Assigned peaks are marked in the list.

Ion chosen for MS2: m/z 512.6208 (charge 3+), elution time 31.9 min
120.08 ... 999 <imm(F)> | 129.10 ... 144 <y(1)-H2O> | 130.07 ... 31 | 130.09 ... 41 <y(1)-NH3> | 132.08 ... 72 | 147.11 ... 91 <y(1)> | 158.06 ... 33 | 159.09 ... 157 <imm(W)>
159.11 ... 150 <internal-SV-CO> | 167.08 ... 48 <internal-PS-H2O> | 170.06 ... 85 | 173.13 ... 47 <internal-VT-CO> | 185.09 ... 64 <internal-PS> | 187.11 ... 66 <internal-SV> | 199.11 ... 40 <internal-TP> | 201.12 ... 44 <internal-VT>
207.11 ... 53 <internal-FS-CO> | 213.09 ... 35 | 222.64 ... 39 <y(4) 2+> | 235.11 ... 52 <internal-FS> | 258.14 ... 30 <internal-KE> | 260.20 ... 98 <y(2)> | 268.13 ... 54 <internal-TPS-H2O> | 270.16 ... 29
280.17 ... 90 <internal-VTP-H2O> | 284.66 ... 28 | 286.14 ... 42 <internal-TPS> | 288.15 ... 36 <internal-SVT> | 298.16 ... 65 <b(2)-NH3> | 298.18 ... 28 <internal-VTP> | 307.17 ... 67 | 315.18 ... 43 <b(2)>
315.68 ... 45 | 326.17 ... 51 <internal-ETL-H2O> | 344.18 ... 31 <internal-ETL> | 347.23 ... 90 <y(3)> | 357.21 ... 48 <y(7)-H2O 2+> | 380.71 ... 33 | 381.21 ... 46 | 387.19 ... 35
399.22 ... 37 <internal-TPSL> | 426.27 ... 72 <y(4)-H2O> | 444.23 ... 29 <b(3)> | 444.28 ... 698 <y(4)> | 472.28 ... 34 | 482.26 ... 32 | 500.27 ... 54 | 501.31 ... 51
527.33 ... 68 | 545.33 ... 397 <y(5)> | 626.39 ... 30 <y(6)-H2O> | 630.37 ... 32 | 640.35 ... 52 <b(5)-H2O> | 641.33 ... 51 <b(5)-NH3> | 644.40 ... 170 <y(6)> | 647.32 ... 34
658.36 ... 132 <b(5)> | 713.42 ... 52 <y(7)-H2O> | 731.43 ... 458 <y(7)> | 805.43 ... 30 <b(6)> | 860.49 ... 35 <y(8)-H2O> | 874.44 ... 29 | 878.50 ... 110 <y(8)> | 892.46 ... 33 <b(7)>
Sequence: WKETLFSVTPSLK
Reliability: 0.99
Mods: none; Calculated mass: 1534.8395 Da; Precursor mass error: +0.7 ppm; Measured neutral mass: 1534.841 Da; Order not fixed by the main ion series: W1-K2, T4-L5

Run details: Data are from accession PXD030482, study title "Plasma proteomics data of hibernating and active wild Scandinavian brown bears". The biological source of the sample is Ursus arctos arctos. Sample conditions: material: blood plasma (EDTA); extract: 50K MWCO filter permeate. Digestion of the proteins employed trypsin. Fragmentation: HCD; instrument: Q Exactive HF.